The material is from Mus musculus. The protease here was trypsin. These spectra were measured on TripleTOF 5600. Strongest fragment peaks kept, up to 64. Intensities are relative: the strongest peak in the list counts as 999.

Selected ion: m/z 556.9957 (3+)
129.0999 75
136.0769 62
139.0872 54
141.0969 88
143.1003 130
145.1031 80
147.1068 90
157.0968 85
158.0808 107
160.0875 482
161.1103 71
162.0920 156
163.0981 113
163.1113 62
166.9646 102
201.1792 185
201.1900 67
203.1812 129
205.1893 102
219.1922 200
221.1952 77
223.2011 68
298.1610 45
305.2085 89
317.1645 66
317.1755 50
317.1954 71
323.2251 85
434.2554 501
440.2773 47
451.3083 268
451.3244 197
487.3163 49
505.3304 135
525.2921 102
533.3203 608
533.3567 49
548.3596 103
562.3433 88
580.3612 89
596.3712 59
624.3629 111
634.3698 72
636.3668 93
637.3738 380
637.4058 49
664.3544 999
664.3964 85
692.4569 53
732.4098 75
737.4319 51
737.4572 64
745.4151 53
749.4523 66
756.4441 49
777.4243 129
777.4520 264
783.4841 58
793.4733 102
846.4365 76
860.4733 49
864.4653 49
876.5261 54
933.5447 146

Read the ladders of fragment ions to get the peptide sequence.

The precursor is at m/z 556.9957, its charge is 3+, and its neutral mass is 1667.965 Da.

Reading from the C-terminal end, the y series starts at water plus a proton (19.018):
y1 451.3244: +432.3066 = K(+304.21)
y2 580.3612: +129.0368 = E
y3 637.3738: +57.0126 = G
y? 793.4733: +156.0995 = tentatively R, or G + V, order unknown
From the end of the y ladder to the whole peptide (MH+): 875.50 = a gap that this step does not resolve

With a proton (1.007) as the starting point, the b ladder from the N-terminus reads:
b1 434.2554: +433.2481 = E with the terminal +304.21
b2 533.3203: +99.0649 = V
b3 664.3544: +131.0341 = M
b4 777.4520: +113.0976 = L/I
b5 876.5261: +99.0741 = V
b6 933.5447: +57.0186 = G

Joining the ladders at b 933.5447 and y 637.3738: 99.06 = V

Match = (+304.21)-EVMIVGVGEK(+304.21), mass (calc.) = 1667.974 Da. The ladders do not distinguish L from I.

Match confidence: very strong, 99%
Ions assigned: internal VG 157.10; b1 434.26; y1 451.32; a2 505.33; b2 533.32; y2-H2O 562.34; y2 580.36; a3 636.37; y3 637.37; b3 664.35; a4 749.45; b4 777.45; y5 793.47; b5 876.53; b6 933.54